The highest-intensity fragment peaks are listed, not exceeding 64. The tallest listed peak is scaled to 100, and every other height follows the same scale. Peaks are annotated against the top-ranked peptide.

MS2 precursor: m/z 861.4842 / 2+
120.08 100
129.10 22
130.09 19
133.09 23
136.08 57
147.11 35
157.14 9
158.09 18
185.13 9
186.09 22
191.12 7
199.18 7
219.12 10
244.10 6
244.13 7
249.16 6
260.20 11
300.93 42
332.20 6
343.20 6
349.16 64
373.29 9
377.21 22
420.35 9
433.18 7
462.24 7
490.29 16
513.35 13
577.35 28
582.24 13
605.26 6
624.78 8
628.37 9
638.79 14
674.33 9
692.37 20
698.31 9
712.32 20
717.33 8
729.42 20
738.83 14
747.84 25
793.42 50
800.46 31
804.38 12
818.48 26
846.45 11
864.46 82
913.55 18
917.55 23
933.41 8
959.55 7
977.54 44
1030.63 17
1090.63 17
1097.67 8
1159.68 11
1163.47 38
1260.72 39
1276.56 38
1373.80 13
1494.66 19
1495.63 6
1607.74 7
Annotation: 147.11 y1 +K, 377.21 y3 +TE, 490.29 y4 +I, 917.55 y8, 1030.63 y9 +L, 1159.68 y10 +E, 1260.72 y11 +T, 1373.80 y12 +L, 186.09 b2 +NA, 349.16 b3 +Y, 462.24 b4 +L, 129.10 y1-H2O, 130.09 y1-NH3, 800.46 y7-H2O, 674.33 b6-H2O, 158.09 a2, 136.08 immonium Y
Assignment: NAYLTELVSQIITEK
Confidence: confident, 99%
Molecular formula: C77H128N18O26; Mass error: +16.9 ppm; Share of listed intensity explained: 33%; Bonds covered: 9 of 14; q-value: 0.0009; Cleavage: one end was not made by the enzyme; Residues the ladder does not order: N1-A2, V8-I11, T13-E14

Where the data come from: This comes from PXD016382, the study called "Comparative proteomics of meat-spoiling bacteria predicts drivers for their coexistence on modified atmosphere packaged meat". Recorded for this sample: material: bacterial cells; medium: meat simulation medium; time: exponential growth phase. Proteins were cut into peptides with trypsin. Fragment spectra were generated by HCD and measured on Q Exactive HF-X.